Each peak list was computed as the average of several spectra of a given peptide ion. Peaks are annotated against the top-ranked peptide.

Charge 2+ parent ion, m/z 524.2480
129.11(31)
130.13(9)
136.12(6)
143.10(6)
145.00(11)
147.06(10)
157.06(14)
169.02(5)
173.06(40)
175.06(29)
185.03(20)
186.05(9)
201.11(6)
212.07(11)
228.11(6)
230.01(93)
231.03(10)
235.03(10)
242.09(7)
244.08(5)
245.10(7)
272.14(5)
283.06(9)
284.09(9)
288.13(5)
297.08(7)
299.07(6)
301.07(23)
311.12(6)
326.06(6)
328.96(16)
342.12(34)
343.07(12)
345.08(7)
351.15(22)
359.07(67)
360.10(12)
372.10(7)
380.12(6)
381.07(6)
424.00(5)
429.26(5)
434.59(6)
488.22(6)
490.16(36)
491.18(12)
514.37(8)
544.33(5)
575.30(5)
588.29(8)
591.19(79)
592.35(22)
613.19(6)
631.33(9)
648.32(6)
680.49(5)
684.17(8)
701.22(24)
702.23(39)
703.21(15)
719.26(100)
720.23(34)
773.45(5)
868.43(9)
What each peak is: 175.06 [y1]; 359.07 [y3]; 490.16 [y4]; 591.19 [y5]; 719.26 [y6]; 173.06 [b2]; 230.01 [b3]; 328.96 [b4]; 157.06 [y1-H2O]; 244.08 [y2-H2O]; 245.10 [y2-NH3]; 342.12 [y3-NH3]; 701.22 [y6-H2O]; 702.23 [y6-NH3]; 212.07 [b3-H2O]; 311.12 [b4-H2O]; 145.00 [a2]; 301.07 [a4]; 491.18 [y4 13C]; 592.35 [y5 13C]; 703.21 [y6-NH3 13C]; 720.23 [y6 13C]
Plausible peptides:
* DGGVQTMPSR 0.99
Chemical formula: C41H70N14O16S | Theoretical neutral mass: 1046.4815 Da | Backbone bonds with an ion: 7 of 9

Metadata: Source species: Zea mays. Peptide fragmentation: HCD. Fragment masses are of low resolution, good to about 0.5 m/z.